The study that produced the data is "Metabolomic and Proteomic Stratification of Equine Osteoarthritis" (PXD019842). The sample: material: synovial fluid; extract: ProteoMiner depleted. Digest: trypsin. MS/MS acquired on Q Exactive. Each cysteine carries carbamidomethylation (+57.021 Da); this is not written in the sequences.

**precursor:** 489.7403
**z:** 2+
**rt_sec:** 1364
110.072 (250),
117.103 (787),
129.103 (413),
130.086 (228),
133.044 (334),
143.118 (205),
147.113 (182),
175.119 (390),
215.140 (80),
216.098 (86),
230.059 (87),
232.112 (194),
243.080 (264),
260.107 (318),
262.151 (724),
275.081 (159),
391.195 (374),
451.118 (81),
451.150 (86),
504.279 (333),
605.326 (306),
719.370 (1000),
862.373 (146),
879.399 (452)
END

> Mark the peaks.
Imm-C(cam) 133.044
y(1)+ 175.119
internal-TL 215.140
internal-NT 216.098
a(2)+ 232.112
b(2)+ 260.107
y(2)+ 262.151
internal-CN 275.081
y(3)+ 391.195
y(4)+ 504.279
y(5)+ 605.326
y(6)+ 719.370
y(7)-NH3+ 862.373
y(7)+ 879.399

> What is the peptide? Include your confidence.
VCNTLESR
Match probability: 0.99

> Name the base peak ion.
m/z 719.370 is identified as y(6)+, representing the last 6 residues (NTLESR), charge 1+.

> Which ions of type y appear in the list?
y1, y2, y3, y4, y5, y6 and y7.